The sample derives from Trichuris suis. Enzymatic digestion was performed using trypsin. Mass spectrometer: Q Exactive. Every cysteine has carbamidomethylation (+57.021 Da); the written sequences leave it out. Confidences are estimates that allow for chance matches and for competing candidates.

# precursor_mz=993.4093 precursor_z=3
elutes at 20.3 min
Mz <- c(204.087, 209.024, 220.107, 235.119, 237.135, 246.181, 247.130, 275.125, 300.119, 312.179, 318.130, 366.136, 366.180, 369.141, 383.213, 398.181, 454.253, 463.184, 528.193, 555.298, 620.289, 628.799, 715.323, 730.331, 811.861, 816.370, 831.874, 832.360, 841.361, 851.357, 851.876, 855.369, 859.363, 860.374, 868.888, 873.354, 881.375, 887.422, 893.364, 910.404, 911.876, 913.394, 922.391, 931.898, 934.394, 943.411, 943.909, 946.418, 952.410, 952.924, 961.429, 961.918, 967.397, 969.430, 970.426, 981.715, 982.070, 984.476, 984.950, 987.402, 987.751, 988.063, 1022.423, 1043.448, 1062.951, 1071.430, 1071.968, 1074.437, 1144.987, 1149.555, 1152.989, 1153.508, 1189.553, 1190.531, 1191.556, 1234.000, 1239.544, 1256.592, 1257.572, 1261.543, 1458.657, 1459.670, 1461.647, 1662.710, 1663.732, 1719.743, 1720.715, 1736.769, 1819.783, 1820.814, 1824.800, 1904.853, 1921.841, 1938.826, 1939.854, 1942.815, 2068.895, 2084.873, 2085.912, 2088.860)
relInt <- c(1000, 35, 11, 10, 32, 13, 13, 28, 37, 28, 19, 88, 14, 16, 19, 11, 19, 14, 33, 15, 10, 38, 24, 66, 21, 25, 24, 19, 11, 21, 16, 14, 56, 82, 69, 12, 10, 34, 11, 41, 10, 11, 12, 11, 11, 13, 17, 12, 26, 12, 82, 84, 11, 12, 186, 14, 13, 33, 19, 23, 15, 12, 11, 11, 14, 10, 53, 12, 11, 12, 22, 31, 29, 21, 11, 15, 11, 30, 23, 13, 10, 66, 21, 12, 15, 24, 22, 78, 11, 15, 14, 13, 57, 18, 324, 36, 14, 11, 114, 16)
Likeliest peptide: ETSYPTGN(HexNAc3Hex3Fuc1)ATCTAAHR (highly likely)
Modifications: an N-glycan of composition HexNAc3Hex3Fuc1 on N8
Molecular formula: C118H188N26O61S
Monoisotopic mass: 2977.2129 Da
From protein: Tyrosinase copper-binding domain-containing protein (M513_03173, A0A085N949)
Position in protein: 368-383
Protein's organism: Trichuris suis
Precursor neutral mass: 2977.206 Da
Stretches of unproven order: E1-S3, P5-N8, H15-R16
What each peak is: [(204.087, "HexNAc"), (1939.854, "Y1"), (970.426, "Y1++"), (2085.912, "Y1+Fuc"), (366.136, "HexHexNAc"), (1736.769, "Y0"), (868.888, "Y0++"), (1071.968, "Y2++"), (628.799, "y12++"), (300.119, "b3-H2O"), (887.422, "y8"), (528.193, "Hex2HexNAc"), (1256.592, "y12"), (312.179, "y2"), (816.370, "y7"), (715.323, "y6"), (1152.989, "Y3++"), (318.130, "b3"), (832.360, "b8-H2O"), (454.253, "y4"), (383.213, "y3"), (555.298, "y5"), (1234.000, "Y4++"), (463.184, "b4-H2O"), (1022.423, "b10"), (1043.448, "Y1+Fuc++"), (1144.987, "Y2+Fuc++"), (1239.544, "y12-NH3"), (620.289, "y12-NH3++")]